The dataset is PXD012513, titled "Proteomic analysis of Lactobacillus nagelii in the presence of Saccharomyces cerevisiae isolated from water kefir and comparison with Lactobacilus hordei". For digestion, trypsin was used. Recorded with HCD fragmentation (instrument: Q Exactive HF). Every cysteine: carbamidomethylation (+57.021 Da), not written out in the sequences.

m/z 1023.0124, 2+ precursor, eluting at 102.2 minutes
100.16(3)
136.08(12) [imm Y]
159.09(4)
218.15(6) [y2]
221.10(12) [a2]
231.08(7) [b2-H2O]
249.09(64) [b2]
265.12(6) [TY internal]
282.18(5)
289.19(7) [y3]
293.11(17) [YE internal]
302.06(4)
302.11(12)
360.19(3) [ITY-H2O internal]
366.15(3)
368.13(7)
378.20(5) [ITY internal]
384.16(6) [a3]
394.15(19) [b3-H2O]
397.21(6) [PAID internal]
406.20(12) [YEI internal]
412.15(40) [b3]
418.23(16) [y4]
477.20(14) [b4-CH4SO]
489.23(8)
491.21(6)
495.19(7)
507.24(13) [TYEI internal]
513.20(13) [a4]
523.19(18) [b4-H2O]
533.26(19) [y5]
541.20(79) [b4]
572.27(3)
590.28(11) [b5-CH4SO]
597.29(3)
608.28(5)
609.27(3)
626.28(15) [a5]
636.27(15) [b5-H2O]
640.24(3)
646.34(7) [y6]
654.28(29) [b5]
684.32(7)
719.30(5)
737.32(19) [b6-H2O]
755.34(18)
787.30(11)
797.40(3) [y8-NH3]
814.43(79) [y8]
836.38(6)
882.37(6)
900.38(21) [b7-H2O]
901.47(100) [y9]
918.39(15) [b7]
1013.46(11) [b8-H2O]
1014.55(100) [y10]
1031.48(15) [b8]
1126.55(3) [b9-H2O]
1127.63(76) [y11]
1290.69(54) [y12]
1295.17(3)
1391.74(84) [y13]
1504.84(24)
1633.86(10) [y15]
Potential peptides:
  M[+15.9949]TYEITYIISPAIDEAAK: high
Modifications: oxidation on M1
Elemental formula: C92H145N19O31S
Theoretical neutral mass: 2044.0075 Da
Error: +1.4 ppm
Bonds covered: 14 of 17
Source protein: Small ribosomal subunit protein bS6 (rpsF, A0A3Q8C882)
Species: Liquorilactobacillus hordei
Order taken from the database: M1-T2, P11-A12, A17-K18